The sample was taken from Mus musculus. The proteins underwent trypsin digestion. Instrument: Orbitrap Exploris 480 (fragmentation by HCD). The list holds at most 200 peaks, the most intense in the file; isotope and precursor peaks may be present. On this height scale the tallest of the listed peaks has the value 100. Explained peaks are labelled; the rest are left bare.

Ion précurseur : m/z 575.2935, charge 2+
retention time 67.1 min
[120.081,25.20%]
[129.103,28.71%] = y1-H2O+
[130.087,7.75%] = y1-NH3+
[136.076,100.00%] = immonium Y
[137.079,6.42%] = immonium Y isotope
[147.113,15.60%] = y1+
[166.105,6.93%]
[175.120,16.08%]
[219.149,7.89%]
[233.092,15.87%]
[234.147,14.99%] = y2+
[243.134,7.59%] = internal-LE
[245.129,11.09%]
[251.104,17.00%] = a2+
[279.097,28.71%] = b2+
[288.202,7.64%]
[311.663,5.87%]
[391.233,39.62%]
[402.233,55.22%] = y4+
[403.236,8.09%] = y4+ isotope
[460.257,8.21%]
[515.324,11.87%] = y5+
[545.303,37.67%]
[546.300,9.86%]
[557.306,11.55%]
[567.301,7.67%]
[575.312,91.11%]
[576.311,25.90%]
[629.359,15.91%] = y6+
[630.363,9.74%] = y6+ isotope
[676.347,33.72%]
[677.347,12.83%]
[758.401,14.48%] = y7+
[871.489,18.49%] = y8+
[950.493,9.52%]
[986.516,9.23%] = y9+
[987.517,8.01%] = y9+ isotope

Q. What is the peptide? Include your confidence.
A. YDLENLPASK (very strong)

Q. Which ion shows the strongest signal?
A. For m/z 136.076, the assignment is immonium Y: the immonium ion of tyrosine.

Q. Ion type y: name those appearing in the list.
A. y1, y2, y4, y5, y6, y7, y8 and y9.

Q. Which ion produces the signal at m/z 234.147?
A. The peak at m/z 234.147 belongs to y2+, i.e. the last 2 residues (SK), charge 1+.

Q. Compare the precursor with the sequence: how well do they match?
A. The error is +1.0 ppm relative to the theoretical m/z of 575.2930.